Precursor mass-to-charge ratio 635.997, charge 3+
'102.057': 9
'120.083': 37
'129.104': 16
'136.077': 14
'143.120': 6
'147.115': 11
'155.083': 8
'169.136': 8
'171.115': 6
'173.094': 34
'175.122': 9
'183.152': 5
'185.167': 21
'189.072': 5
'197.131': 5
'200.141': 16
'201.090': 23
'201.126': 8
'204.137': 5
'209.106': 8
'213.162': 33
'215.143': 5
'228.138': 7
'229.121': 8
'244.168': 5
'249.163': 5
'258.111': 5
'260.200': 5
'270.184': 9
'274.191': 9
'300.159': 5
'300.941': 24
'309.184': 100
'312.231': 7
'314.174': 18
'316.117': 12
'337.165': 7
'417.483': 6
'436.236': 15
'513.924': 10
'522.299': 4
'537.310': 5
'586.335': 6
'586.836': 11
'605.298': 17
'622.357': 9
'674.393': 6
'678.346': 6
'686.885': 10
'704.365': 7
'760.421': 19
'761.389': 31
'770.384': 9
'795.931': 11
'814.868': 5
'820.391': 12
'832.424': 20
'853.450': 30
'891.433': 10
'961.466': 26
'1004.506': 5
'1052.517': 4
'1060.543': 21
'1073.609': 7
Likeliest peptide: AEDAFEAVKDGVDNLK[+57.0215]K
Confidence: 0.45
Next best: AEDAFEAVKDGVD[+57.0215]NLKK (confidence 0.20)
Same sequence; the site is what is uncertain.
Measured neutral mass: 1904.969 Da
Peaks accounted for (top candidate): 102.057 imm E | 120.083 imm F | 129.104 y1-18 | 147.115 y1 | 173.094 a2 | 201.090 b2 | 300.159 internal-EAV | 316.117 b3 | 537.310 y9^2 | 586.836 y10^2 | 622.357 y11^2 | 674.393 y5 | 686.885 y12^2 | 760.421 y13^2 | 795.931 y14^2 | 853.450 y15^2 | 961.466 b9 | 1073.609 y9

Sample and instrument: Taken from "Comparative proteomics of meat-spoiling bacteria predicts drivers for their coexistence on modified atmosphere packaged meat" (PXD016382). Protease: trypsin. Measured on Q Exactive HF-X (HCD).